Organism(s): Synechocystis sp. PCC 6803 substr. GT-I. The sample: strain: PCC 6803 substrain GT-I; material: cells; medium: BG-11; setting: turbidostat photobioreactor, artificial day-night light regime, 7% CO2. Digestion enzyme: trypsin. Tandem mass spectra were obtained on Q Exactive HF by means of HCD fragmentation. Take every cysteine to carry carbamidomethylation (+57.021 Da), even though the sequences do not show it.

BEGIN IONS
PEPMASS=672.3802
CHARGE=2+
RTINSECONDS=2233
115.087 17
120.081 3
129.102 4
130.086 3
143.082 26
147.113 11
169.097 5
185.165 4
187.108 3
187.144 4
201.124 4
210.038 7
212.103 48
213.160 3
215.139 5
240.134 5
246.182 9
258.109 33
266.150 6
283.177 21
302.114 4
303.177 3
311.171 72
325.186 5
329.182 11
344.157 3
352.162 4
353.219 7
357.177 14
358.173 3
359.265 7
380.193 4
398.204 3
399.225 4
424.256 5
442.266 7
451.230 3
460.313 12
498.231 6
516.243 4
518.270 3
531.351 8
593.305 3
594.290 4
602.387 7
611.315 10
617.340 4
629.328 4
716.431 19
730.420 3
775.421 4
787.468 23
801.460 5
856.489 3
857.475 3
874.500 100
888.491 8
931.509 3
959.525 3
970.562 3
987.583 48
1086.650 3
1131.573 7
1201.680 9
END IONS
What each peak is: y1 +K = 147.11, y2 +V = 246.18, y3 +I = 359.27, y4 +T = 460.31, y5 +A = 531.35, y6 +A = 602.39, y7 +N = 716.43, y8 +A = 787.47, y9 +S = 874.50, y10 +I = 987.58, y11 +V = 1086.65, y12 +S[Formyl] = 1201.68, b2 +AA = 143.08, b3 +S[Formyl] = 258.11, b4 +V = 357.18, y1-H2O = 129.10, y1-NH3 = 130.09, y9-H2O = 856.49, y9-NH3 = 857.48, y10-NH3 = 970.56, a2 = 115.09, a4 = 329.18, int VI-CO = 185.17, int TI-CO = 187.14, int IS = 201.12, int VI = 213.16, int TI = 215.14, int SANA = 344.16, int NAAT = 358.17, int AS[Formyl]VI = 399.23
Possible peptides:
- AAS[Formyl]VISANAATIVK | 90%
Modifications: formylation on S3
Chemical formula: C58H102N16O20
Monoisotopic mass: 1342.7456 Da
Matched intensity: 58%
Bond coverage: 12 of 13
From protein: Allophycocyanin beta chain (apcB, Q01952)
Position in protein: 40-53
Neutral mass: 1342.746 Da
Residues whose order the peaks leave open: none